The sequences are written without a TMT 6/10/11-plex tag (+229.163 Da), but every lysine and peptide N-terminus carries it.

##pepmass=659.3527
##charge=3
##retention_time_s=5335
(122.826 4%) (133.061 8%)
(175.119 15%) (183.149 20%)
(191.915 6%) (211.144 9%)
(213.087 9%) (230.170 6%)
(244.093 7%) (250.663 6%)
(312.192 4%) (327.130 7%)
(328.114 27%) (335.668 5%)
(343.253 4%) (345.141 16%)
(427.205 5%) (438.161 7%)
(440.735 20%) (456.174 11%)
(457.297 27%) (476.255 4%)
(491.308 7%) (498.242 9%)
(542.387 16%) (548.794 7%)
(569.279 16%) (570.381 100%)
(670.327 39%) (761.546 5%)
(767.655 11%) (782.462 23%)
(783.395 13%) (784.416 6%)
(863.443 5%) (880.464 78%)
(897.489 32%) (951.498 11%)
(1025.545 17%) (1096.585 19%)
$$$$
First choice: LNLPDDQAPLTAAHDR - 0.99
Theoretical neutral mass: 1975.0326 Da
Mass error: +1.9 ppm
Bond coverage: 12 of 15
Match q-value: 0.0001
Order taken from the database: P4-D5, P9-L10, H14-D15
What each peak is: 175.119 y1, 427.205 y3, 498.242 y4, 569.279 y5, 670.327 y6, 335.668 y6++, 880.464 y8, 440.735 y8++, 951.498 y9, 476.255 y9++, 343.253 b1, 457.297 b2, 570.381 b3, 782.462 b5, 897.489 b6, 1025.545 b7, 1096.585 b8, 863.443 y8-NH3, 542.387 a3, 183.149 int(LP-CO), 211.144 int(LP), 213.087 int(PD), 244.093 int(DQ), 312.192 int(PLT), 328.114 int(PDD), 456.174 int(PDDQ), 230.170 whole tag

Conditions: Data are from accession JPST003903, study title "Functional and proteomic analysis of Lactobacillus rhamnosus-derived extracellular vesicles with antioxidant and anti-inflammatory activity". Species sampled: Lacticaseibacillus rhamnosus. Experimental condition: strain: BS-Pro-8 (KCTC 15876BP); material: bacterial vesicles (extracellular vesicles and cell-derived vesicles, pooled); method: TMT 6-plex, nano-LC C18, Orbitrap Exploris 480; tmt channels: extracellular vesicles and cell-derived vesicles. The digesting enzyme was trypsin. Dissociation method: HCD.